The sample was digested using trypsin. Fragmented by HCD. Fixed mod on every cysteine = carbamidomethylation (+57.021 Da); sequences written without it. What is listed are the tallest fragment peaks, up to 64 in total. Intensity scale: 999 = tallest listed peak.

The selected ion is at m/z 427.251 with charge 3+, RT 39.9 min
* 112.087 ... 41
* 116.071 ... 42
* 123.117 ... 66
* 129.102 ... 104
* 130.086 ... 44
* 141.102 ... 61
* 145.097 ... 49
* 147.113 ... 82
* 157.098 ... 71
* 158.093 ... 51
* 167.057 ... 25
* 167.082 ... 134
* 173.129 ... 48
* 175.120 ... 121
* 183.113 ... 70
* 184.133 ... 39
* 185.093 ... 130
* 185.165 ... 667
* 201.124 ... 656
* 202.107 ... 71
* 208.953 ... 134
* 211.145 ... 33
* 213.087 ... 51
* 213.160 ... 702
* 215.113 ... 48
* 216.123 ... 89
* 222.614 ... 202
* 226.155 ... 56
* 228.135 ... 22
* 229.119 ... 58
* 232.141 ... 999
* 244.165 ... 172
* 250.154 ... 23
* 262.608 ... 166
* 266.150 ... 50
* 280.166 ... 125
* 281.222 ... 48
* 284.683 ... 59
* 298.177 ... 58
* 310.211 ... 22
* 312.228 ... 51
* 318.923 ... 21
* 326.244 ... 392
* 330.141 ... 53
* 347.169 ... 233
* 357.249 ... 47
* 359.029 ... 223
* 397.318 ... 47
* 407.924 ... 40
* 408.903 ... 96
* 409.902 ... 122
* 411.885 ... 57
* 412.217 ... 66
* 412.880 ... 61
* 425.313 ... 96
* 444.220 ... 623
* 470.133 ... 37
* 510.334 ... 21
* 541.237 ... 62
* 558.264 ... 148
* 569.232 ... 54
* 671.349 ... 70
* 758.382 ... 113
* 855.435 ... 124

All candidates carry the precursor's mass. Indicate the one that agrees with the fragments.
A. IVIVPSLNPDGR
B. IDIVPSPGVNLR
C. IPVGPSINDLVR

Choose A, IVIVPSLNPDGR. Matched b and y ions stand at 12 for A, 2 for B and 3 for C.

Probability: 0.99
Labelled peaks: imm(R-17) (112.087), int(PS-28) (157.098), y1-17 (158.093), int(PS-18) (167.082), int(SL-28) (173.129), y1 (175.120), int(SL-18) (183.113), int(PS) (185.093), a2 (185.165), int(SL) (201.124), int(PD) (213.087), b2 (213.160), y2-17 (215.113), y4^2+ (222.614), int(LN) (228.135), y2 (232.141), int(PSL-18) (280.166), int(PSL) (298.177), int(IVP) (310.211), int(VIV) (312.228), b3 (326.244), y3-17 (330.141), y3 (347.169), a4 (397.318), int(PSLN) (412.217), b4 (425.313), y4 (444.220), y5-17 (541.237), y5 (558.264), y6 (671.349), y7 (758.382), y8 (855.435)